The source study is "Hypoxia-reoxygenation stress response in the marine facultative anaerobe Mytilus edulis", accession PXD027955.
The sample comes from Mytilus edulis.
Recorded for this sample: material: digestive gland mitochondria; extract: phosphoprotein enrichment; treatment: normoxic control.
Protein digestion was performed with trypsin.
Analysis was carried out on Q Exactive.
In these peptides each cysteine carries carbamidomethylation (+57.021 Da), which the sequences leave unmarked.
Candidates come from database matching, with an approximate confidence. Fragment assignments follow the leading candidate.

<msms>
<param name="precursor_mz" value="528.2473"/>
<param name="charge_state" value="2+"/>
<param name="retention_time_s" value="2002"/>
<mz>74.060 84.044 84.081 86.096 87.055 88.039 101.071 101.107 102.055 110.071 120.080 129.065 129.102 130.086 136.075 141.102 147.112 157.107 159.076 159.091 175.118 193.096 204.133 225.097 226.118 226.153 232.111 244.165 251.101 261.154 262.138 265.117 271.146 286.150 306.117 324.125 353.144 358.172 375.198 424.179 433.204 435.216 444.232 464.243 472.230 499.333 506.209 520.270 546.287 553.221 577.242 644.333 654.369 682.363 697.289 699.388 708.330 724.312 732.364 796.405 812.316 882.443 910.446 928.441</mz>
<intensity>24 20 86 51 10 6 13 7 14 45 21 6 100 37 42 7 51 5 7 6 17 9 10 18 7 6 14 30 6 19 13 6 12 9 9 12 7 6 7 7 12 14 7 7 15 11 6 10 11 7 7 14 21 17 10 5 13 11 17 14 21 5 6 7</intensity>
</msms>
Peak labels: 84.04 imm(E-H2O); 84.08 imm(K-NH3); 86.10 imm(L/I); 87.06 imm(N); 88.04 imm(D); 101.11 imm(K); 102.06 imm(E); 110.07 imm(H); 129.10 y1-H2O; 130.09 y1-NH3; 147.11 y1; 159.08 a2; 159.09 imm(W); 262.14 y2; 306.12 b3-H2O; 324.13 b3; 358.17 y3-H2O; 433.20 y4; 435.22 y7 2+; 546.29 y5; 732.36 y6
Putative peptide: GEHWLGNDK
Confidence: firm
Molecular formula: C46H66N14O15
Precursor mass error: -3.0 ppm
Matched intensity: 51%
Bond coverage: 6 of 8
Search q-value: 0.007
Neutral mass: 1054.480 Da
Looks chimeric with: REWPINGGK (2+), giving 204.13 y2; 261.15 y3; 286.15 b2; 375.20 y4; 472.23 b3; 682.36 b5; 796.41 b6; 910.45 b8